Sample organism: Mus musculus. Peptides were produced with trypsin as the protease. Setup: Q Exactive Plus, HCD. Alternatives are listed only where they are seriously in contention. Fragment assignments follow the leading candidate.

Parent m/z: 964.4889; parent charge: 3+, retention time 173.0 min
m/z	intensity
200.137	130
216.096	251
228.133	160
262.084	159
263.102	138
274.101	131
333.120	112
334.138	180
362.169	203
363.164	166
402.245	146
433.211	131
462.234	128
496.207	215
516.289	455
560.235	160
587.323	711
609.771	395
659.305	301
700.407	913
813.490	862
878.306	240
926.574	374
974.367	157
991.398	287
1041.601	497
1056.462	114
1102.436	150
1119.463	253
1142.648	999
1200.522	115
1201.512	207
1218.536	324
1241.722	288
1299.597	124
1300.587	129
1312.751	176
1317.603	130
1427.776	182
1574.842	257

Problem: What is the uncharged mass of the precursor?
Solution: Using (m/z − 1.00728) × 3, the mass is 2890.445 Da.

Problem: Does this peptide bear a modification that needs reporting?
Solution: Yes. On the peptide: carbamidomethylation on C2.

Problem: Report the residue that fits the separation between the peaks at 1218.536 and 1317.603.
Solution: The difference is 99.067, which corresponds to valine (V), residue mass 99.068.

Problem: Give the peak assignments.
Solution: 200.14 is NI-CO internal, 216.10 is TN internal, 228.13 is NI internal, 262.08 is b2, 263.10 is FD internal, 333.12 is b3, 334.14 is FDA internal, 362.17 is VFD internal, 402.25 is y3, 516.29 is y4, 587.32 is y5, 700.41 is y6, 813.49 is y7, 926.57 is y8, 1041.60 is y9, 1102.44 is b10-NH3, 1119.46 is b10, 1142.65 is y10, 1200.52 is b11-H2O, 1201.51 is b11-NH3, 1218.54 is b11, 1241.72 is y11, 1299.60 is b12-H2O, 1300.59 is b12-NH3, 1312.75 is y12, 1317.60 is b12, 1427.78 is y13, 1574.84 is y14

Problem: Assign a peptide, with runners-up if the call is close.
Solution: TC[+57.0215]ATDTNNIQVVFDAVTDIIIANNLR, almost certain

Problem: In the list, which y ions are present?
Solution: y3, y4, y5, y6, y7, y8, y9, y10, y11, y12, y13 and y14.

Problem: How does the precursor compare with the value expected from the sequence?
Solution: Since the calculated m/z is 964.4904, the error works out to -1.6 ppm.

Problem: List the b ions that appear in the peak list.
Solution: b2, b3, b10, b11 and b12.